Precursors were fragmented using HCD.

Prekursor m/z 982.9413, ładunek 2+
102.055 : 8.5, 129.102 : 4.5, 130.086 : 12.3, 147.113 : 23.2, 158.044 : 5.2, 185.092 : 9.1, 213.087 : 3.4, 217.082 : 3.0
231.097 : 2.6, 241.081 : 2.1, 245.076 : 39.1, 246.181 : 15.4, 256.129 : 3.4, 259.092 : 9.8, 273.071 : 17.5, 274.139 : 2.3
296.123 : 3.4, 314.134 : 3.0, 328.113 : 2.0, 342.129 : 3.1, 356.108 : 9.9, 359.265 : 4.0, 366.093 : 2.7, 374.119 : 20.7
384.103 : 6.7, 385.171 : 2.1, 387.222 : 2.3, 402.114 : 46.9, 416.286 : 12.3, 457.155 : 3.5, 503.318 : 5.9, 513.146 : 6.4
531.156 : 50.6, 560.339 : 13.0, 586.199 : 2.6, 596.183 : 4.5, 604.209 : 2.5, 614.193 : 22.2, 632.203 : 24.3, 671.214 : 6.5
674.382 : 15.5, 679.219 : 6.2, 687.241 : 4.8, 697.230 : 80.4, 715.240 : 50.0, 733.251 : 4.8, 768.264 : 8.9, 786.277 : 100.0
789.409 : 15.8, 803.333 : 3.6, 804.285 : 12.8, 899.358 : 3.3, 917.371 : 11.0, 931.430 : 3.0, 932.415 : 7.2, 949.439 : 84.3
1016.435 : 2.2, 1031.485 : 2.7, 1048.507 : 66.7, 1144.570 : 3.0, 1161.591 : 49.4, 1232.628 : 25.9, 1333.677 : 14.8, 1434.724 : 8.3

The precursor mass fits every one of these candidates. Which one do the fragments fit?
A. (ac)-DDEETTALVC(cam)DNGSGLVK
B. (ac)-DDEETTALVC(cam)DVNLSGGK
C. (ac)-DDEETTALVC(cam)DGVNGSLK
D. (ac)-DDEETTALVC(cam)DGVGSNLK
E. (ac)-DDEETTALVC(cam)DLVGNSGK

Selected: A, (ac)-DDEETTALVC(cam)DNGSGLVK.

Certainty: almost certain
Interpreted peaks: y1 (147.113) | y2 (246.181) | y3 (359.265) | y4 (416.286) | y5 (503.318) | y6 (560.339) | y7 (674.382) | y8 (789.409) | y9 (949.439) | y10 (1048.507) | y11 (1161.591) | y12 (1232.628) | y13 (1333.677) | y14 (1434.724) | b1 (158.044) | b2 (273.071) | b3 (402.114) | b4 (531.156) | b5 (632.203) | b6 (733.251) | b7 (804.285) | b8 (917.371) | b9 (1016.435) | y1-H2O (129.102) | y1-NH3 (130.086) | y9-H2O (931.430) | y9-NH3 (932.415) | y10-NH3 (1031.485) | y11-NH3 (1144.570) | b3-H2O (384.103) | b4-H2O (513.146) | b5-H2O (614.193) | b6-H2O (715.240) | b7-H2O (786.277) | b8-H2O (899.358) | a2 (245.076) | a3 (374.119) | a5 (604.209) | ET-H2O internal (213.087) | ET internal (231.097) | EE-H2O internal (241.081) | TTA-H2O internal (256.129) | EE internal (259.092) | TTA internal (274.139) | TTAL internal (387.222) | imm E (102.055)